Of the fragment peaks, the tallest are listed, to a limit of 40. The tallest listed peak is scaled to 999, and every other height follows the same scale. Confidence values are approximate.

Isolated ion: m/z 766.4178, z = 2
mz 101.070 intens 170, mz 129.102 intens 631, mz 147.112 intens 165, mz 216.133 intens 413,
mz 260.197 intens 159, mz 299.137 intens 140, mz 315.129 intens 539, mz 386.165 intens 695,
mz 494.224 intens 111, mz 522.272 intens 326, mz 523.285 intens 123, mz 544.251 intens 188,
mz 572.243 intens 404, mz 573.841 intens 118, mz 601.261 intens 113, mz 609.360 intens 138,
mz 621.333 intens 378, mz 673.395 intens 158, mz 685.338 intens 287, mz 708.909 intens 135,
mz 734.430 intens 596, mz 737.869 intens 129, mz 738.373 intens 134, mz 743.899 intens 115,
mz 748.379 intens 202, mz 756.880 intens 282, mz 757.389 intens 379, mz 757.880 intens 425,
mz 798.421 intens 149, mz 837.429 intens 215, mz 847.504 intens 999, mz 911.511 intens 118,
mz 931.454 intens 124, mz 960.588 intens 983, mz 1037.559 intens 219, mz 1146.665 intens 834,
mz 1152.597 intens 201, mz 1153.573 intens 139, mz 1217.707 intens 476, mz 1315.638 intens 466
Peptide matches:
1) DAQAWILIVSC(cam)KK (confident)
Modified residues: carbamidomethylation on C11
Elemental formula: C69H114N18O19S
Error: -1.2 ppm
Precursor neutral mass: 1530.821 Da
Stretches of unproven order: S10-K12
Ions assigned: 101.070 [imm Q] | 129.102 [y1-H2O] | 147.112 [y1] | 315.129 [b3] | 386.165 [b4] | 522.272 [y4] | 544.251 [a5] | 572.243 [b5] | 573.841 [y9²⁺] | 609.360 [y10²⁺] | 621.333 [y5] | 673.395 [y11²⁺] | 685.338 [b6] | 708.909 [y12²⁺] | 734.430 [y6] | 798.421 [b7] | 847.504 [y7] | 911.511 [b8] | 960.588 [y8] | 1146.665 [y9] | 1217.707 [y10]

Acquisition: The sample: run type: standard. MS2 fragmentation method: HCD. Source: synthetic peptides.